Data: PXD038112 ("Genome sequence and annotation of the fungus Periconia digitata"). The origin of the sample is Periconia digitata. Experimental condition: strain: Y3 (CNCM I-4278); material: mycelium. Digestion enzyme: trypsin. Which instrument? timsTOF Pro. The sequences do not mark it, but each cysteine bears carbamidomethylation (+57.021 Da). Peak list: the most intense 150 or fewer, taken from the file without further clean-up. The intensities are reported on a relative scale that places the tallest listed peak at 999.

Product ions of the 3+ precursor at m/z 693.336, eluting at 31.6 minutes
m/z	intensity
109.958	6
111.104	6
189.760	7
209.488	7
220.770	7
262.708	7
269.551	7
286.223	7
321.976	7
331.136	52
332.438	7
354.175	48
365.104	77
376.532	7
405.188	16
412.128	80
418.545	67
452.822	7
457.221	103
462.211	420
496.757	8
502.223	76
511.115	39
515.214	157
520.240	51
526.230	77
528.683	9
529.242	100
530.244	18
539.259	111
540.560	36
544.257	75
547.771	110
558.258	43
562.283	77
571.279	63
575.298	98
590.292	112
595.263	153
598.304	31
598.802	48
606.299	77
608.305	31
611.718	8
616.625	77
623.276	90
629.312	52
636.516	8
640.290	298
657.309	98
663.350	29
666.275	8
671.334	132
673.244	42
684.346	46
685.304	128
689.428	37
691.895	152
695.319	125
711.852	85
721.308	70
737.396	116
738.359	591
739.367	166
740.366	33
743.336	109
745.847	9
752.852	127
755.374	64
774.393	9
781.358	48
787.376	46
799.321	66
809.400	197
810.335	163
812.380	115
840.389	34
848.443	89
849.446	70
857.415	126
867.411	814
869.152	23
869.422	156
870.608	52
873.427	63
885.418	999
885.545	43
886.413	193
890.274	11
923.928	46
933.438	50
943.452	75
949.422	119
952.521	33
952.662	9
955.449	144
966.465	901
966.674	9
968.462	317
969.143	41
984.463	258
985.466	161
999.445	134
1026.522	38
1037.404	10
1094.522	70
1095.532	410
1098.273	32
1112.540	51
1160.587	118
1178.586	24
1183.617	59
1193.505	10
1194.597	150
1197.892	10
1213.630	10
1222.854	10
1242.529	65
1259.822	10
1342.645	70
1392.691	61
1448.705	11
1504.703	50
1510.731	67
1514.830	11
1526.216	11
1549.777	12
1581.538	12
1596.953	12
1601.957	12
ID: VIDQGGSPMVQVEYLGEEK, probability 0.99
Mods: none
Formula: C90H144N22O32S
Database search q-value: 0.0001
Species: Periconia digitata
Residues the ladder does not order: V1-I2, D3-S7, P8-M9, E17-K19
Explained peaks:
  405.188 y(3) +EEK
  462.211 y(4) +G
  575.298 y(5) +L
  738.359 y(6) +Y
  867.411 y(7) +E
  966.465 y(8) +V
  1094.522 y(9) +Q
  547.771 y(9)++
  933.438 y(17)++
  657.309 b(7)
  885.418 b(9) +PM
  984.463 b(10) +V
  1112.540 b(11) +Q
  539.259 y(9)-NH3++
  745.847 y(13)-H2O++
  640.290 b(7)-NH3
  1095.532 b(11)-NH3
  1194.597 b(12)-NH3
  857.415 a(9)
  739.367 y(6) isotope
  740.366 y(6) 2nd isotope
  985.466 b(10) isotope